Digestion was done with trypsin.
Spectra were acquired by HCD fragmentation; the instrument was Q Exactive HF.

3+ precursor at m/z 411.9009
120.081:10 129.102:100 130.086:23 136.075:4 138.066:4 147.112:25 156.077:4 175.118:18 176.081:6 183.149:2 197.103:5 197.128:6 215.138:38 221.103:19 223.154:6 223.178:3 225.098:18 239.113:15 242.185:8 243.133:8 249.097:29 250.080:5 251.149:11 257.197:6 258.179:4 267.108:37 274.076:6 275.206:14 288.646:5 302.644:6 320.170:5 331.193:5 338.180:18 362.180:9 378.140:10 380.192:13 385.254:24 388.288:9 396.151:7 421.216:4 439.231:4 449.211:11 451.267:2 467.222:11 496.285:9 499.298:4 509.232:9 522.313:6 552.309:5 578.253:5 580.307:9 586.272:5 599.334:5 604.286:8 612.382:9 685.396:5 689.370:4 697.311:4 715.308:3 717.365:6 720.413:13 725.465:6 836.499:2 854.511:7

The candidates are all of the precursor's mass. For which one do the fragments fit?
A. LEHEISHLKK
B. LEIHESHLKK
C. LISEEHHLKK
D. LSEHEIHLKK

Answer: A

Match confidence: 99%
Peak labels:
| m/z | ion |
|---|---|
| 129.102 | y1-H2O |
| 215.138 | a2 |
| 147.112 | y1 |
| 130.086 | y1-NH3 |
| 338.180 | int. ISH |
| 275.206 | y2 |
| 380.192 | b3 |
| 467.222 | int. HEIS |
| 378.140 | int. EHE-H2O |
| 612.382 | y5 |
| 362.180 | b3-H2O |
| 496.285 | y8++ |
| 509.232 | b4 |
| 388.288 | y3 |
| 243.133 | b2 |
| 854.511 | y7 |
| 396.151 | int. EHE |
| 725.465 | y6 |
| 257.197 | y2-H2O |
| 331.193 | y8+++ |
| 320.170 | int. ISH-H2O |
| 258.179 | y2-NH3 |
| 451.267 | int. ISHL |
| 836.499 | y7-H2O |